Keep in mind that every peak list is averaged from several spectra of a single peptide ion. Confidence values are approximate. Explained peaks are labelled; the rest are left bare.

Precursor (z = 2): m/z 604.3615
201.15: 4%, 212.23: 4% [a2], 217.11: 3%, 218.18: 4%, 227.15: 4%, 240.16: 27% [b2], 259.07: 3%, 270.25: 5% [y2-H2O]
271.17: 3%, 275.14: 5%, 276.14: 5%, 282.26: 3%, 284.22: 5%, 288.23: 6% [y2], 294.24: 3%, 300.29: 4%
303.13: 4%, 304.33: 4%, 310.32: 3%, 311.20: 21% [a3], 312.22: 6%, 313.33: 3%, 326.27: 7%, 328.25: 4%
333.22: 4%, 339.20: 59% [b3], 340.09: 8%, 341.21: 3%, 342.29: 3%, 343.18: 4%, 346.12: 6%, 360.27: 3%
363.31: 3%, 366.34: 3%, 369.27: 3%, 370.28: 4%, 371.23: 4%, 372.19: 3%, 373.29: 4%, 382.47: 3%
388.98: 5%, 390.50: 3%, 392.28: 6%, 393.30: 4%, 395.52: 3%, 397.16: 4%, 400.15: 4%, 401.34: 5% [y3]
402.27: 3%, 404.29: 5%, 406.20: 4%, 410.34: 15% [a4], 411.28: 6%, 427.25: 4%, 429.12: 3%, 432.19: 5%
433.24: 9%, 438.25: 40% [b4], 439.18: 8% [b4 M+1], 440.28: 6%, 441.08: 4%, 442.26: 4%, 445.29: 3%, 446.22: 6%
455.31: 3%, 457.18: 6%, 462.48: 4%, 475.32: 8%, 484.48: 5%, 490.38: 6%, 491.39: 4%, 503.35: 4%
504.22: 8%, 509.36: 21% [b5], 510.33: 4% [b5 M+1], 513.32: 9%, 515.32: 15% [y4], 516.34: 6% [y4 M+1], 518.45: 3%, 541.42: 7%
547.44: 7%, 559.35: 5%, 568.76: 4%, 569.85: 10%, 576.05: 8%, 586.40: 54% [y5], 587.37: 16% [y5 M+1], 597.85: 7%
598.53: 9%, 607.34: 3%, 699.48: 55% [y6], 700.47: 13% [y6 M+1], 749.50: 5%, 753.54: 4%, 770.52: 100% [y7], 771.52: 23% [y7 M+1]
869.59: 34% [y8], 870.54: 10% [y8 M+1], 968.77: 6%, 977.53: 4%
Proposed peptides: {"E(pyro)QVVALANLLR": 0.99}
Modifications: cyclisation to pyroglutamate on E1; Calculated mass: 1206.7085 Da; Matched intensity: 59%

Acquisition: Origin (species): Escherichia coli. Precursors were fragmented using HCD. MS2 resolution: low (0.5 m/z tolerance).